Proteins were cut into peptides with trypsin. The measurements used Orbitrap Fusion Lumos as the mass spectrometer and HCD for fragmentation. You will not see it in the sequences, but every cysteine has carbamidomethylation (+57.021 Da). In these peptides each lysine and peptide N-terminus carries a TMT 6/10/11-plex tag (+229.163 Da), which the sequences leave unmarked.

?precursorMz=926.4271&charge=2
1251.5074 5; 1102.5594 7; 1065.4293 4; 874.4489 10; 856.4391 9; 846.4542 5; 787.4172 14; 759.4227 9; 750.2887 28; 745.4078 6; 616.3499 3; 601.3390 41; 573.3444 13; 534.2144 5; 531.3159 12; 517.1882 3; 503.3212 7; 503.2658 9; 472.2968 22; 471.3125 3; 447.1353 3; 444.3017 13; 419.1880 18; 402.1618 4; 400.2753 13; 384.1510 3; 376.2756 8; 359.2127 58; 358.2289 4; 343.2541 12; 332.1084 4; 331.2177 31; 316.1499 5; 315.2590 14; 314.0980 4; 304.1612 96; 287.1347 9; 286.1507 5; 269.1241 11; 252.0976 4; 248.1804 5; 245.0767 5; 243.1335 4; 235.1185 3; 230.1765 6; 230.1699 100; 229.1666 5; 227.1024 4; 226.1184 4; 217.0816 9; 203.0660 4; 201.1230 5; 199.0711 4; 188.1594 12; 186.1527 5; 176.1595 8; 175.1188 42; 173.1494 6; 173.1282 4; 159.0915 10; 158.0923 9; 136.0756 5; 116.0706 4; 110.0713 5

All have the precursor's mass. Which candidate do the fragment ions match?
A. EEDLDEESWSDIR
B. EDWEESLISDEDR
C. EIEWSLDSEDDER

Chosen: C (EIEWSLDSEDDER). Count of matched b and y ions: 2 for A, 4 for B and 13 for C.

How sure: 99%
Peak identities:
- 158.0923: y1-NH3+
- 159.0915: W immonium
- 173.1282: int SL-CO
- 175.1188: y1+
- 199.0711: int SE-H2O
- 201.1230: int SL
- 203.0660: int DS
- 217.0816: int SE
- 230.1699: intact tag
- 243.1335: int IE
- 245.0767: int ED
- 286.1507: y2-H2O+
- 287.1347: y2-NH3+
- 304.1612: y2+
- 314.0980: int DSE-H2O
- 316.1499: int SLD
- 331.2177: a1+
- 332.1084: int DSE
- 359.2127: b1+
- 402.1618: y3-NH3+
- 419.1880: y3+
- 444.3017: a2+
- 447.1353: int DSED
- 472.2968: b2+
- 517.1882: y4-NH3+
- 534.2144: y4+
- 573.3444: a3+
- 601.3390: b3+
- 750.2887: y6+
- 759.4227: a4+
- 787.4172: b4+
- 846.4542: a5+
- 856.4391: b5-H2O+
- 874.4489: b5+
- 1065.4293: y9+
- 1102.5594: b7+
- 1251.5074: y10+